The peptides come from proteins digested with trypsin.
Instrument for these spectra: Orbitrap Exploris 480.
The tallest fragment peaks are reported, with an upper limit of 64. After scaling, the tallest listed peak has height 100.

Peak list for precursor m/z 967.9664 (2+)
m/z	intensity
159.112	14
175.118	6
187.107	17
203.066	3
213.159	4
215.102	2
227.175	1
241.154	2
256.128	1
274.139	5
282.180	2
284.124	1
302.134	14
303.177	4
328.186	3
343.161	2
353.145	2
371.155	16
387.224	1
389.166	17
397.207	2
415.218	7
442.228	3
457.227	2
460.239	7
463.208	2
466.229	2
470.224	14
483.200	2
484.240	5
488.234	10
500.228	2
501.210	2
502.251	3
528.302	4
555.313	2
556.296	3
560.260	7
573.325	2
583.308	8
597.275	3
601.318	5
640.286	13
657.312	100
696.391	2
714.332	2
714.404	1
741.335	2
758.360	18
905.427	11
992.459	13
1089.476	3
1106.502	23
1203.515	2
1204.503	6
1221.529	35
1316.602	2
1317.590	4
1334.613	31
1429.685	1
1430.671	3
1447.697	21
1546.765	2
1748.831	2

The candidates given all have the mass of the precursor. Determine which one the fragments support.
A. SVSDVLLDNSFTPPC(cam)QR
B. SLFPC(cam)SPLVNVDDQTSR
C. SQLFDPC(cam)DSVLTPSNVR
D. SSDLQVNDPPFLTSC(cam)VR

It is A, SVSDVLLDNSFTPPC(cam)QR. Totals of matched b and y ions: 20 for A, 1 for B, 1 for C and 1 for D.

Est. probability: 99%
Ion assignments:
159.112  a2
175.118  y1
187.107  b2
203.066  SD internal
213.159  VL internal
215.102  DV internal
227.175  LL internal
256.128  b3-H2O
274.139  b3
284.124  VSD-H2O internal
302.134  VSD internal
303.177  y2
328.186  DVL internal
343.161  LDN internal
371.155  b4-H2O
389.166  b4
415.218  SDVL internal
460.239  a5
463.208  y3
470.224  b5-H2O
483.200  PPC(cam)Q internal
488.234  b5
560.260  y4
573.325  a6
583.308  b6-H2O
601.318  b6
640.286  y5-NH3
657.312  y5
696.391  b7-H2O
714.404  b7
741.335  y6-NH3
758.360  y6
905.427  y7
992.459  y8
1089.476  y9-NH3
1106.502  y9
1203.515  y10-H2O
1204.503  y10-NH3
1221.529  y10
1316.602  y11-H2O
1317.590  y11-NH3
1334.613  y11
1429.685  y12-H2O
1430.671  y12-NH3
1447.697  y12
1546.765  y13
1748.831  y15